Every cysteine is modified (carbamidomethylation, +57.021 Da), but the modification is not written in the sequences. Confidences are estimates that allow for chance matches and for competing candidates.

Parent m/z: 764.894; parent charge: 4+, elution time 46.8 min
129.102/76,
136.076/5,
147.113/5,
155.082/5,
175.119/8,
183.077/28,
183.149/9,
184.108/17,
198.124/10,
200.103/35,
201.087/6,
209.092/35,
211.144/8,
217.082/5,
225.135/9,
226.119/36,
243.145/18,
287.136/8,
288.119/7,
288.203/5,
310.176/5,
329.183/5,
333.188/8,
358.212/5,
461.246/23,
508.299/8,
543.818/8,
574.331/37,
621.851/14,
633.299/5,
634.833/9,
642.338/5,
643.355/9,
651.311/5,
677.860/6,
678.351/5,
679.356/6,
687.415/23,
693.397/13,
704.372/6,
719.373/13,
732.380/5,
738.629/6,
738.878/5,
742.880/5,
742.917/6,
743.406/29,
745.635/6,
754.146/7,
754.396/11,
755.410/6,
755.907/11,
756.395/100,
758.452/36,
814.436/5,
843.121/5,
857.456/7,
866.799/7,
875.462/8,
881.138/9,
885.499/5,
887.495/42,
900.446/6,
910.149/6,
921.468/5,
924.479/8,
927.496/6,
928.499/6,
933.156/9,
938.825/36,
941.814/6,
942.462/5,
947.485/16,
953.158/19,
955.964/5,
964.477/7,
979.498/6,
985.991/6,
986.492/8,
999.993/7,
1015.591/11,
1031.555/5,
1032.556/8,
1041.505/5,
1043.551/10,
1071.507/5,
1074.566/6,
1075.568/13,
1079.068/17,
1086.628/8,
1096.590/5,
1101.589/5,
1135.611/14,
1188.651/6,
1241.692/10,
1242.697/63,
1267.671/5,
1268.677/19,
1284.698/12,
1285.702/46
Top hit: (+43.01)-AQSEAEKLAKERQEAEEAKEALLQASR
Confidence in the match: 55%
Also possible: AQSEAEK(+43.01)LAKERQEAEEAKEALLQASR - 40%
Too few site-determining ions to place the modification firmly.
From protein: Moesin (MSN, P26038); Protein's organism: Homo sapiens
Ions assigned under the best match: 887.495 (y8), 574.331 (y5), 938.825 (y25³⁺), 758.452 (y7), 687.415 (y6), 461.246 (y4), 1079.068 (y19²⁺), 1135.611 (y20²⁺), 1015.591 (y9), 1043.551 (y18²⁺), 333.188 (y3), 508.299 (y9²⁺), 1086.628 (y10), 543.818 (y10²⁺), 287.136 (internal-QAS), 175.119 (y1), 866.799 (y23³⁺), 288.119 (internal-SEA), 979.498 (y17²⁺), 704.372 (y25⁴⁺), 900.446 (b8), 843.121 (y22³⁺), 329.183 (internal-AEK)

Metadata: The sample originates from Homo sapiens. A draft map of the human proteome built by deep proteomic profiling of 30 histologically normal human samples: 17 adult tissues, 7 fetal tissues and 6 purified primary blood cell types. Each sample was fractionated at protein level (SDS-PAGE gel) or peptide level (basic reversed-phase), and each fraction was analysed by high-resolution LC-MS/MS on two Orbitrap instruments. Proteins were subjected to digestion with trypsin. Note that fragmentation was by HCD.